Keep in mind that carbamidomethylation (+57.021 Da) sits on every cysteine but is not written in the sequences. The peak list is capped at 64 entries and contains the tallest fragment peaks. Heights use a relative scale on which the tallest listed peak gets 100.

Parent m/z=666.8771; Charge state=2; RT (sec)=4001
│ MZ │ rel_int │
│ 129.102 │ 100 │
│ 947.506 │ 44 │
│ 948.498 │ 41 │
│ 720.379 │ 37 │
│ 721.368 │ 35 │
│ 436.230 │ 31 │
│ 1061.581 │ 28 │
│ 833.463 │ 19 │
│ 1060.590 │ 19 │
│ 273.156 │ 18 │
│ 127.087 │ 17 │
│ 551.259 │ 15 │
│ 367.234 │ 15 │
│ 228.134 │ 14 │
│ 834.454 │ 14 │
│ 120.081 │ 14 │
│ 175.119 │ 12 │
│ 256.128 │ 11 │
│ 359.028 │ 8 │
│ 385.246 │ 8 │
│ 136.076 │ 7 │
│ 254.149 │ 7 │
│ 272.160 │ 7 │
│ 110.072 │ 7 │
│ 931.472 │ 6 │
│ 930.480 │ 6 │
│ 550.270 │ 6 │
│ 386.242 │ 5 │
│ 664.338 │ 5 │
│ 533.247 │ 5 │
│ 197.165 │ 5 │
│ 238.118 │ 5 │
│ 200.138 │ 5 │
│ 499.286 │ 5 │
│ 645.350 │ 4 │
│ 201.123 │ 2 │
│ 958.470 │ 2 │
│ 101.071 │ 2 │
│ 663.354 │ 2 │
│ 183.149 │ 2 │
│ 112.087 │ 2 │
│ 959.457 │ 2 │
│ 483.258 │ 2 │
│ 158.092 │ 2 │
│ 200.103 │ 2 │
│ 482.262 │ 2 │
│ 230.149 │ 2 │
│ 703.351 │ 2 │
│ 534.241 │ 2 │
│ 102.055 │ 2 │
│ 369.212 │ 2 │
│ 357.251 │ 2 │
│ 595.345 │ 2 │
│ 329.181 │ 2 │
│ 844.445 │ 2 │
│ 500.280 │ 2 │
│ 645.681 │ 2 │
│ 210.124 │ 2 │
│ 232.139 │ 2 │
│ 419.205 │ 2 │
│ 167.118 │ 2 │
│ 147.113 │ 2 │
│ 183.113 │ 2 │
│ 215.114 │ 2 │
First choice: TK(carb)INIGINGFGR - leaning, 80%; else (carb)-TKINIGINGFGR - doubtful, 10%
From protein: Glyceraldehyde-3-phosphate dehydrogenase (DPMN_123012, A0A9D4GTI0)
Position in protein: 2-13
Fragment assignments (best match): imm R-NH3 (112.087); imm F (120.081); y(1)-NH3 (158.092); y(1) (175.119); y(2)-NH3 (215.114); y(2) (232.139); b(2)-NH3 (256.128); b(2) (273.156); b(3)-NH3 (369.212); b(3) (386.242); y(4)-NH3 (419.205); y(4) (436.230); b(4)-NH3 (483.258); b(4) (500.280); y(5)-NH3 (533.247); y(5) (550.270); y(6) (663.354); y(7)-NH3 (703.351); y(7) (720.379); y(8) (833.463); y(9)-NH3 (930.480); y(9) (947.506); y(10) (1060.590)

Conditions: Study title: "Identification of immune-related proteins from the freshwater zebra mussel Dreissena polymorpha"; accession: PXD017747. Derived from Dreissena polymorpha. The study looks for immune proteins of the zebra mussel Dreissena polymorpha by exposing pooled hemolymph ex vivo for 4 h to the protozoan Cryptosporidium parvum or to RNA poly I:C (a virus mimic), against unexposed controls. Hemocytes and plasma were analysed separately by label-free shotgun proteomics, with five replicates per condition and compartment. The proteins underwent trypsin digestion. For these measurements the instrument was Q Exactive HF.